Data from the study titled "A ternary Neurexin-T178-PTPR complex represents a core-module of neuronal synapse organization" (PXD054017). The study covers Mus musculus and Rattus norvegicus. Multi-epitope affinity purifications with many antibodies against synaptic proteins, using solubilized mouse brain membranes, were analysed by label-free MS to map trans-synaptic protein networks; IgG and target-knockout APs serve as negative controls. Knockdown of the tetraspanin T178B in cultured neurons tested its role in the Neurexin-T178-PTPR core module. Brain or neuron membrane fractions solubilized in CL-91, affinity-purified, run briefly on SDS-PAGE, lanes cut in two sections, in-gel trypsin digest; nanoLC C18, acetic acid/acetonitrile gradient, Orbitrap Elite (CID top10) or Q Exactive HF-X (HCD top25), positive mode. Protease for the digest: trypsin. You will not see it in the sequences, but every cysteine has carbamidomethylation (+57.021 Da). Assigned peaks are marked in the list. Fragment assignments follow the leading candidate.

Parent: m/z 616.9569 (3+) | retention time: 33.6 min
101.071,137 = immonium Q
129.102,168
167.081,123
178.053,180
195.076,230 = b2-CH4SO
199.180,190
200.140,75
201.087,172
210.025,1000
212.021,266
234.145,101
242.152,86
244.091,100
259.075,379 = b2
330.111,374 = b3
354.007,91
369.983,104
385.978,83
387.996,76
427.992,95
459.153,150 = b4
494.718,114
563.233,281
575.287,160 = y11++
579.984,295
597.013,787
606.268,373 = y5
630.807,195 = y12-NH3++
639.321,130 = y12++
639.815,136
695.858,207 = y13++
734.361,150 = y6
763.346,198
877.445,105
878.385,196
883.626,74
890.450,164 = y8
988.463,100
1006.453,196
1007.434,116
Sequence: [Gln->pyro-Glu]-QM[Oxidation]AEIQSTAGVKPSCSR (confidence 99%)
PTMs: cyclisation to pyroglutamate on the N-terminus and oxidation on M2 | Error: -0.9 ppm | Share of listed intensity explained: 32% | Bond coverage: 8 of 16 | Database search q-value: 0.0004 | Observed mass: 1847.849 Da